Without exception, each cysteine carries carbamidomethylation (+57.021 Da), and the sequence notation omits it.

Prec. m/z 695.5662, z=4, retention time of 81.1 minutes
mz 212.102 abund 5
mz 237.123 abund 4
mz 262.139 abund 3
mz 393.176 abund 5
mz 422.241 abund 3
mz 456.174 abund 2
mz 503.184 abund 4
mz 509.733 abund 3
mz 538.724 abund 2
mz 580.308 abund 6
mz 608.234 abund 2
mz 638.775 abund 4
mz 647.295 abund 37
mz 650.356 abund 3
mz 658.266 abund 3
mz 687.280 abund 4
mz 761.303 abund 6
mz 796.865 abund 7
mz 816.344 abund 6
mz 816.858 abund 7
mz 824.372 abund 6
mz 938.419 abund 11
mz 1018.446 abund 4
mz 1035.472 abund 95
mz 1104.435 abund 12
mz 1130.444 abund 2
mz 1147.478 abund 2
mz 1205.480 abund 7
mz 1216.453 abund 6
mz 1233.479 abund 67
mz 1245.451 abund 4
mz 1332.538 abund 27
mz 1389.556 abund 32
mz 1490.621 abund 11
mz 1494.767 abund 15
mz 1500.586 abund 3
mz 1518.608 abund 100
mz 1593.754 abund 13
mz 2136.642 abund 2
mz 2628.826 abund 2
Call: NDQEHHEDVEVGELLPNEDGTFQK
Certainty: 0.99
Modifications: none
Formula: C117H175N33O46
Share of listed intensity explained: 76%
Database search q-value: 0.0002
Neutral mass: 2778.236 Da
Residues the ladder does not order: N1-H6, E7-D8, E18-D19, G20-T21, F22-K24
Identified fragments:
212.102: int PN
422.241: y3+
456.174: int PNED
503.184: b8++
509.733: y9-NH3++
580.308: y5+
608.234: b10-H2O++
658.266: b11-NH3++
761.303: b6+
816.344: b14++
824.372: y7+
938.419: y8+
1018.446: y9-NH3+
1035.472: y9+
1104.435: b9+
1205.480: a10+
1216.453: b10-NH3+
1233.479: b10+
1332.538: b11+
1389.556: b12+
1500.586: b13-H2O+
1518.608: b13+

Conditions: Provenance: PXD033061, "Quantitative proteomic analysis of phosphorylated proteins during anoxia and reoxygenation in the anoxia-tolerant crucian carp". Material from Carassius carassius was analysed. Sample conditions: material: brain; extract: phosphopeptides (TiO2 enrichment). Digest: trypsin. Which instrument? Q Exactive.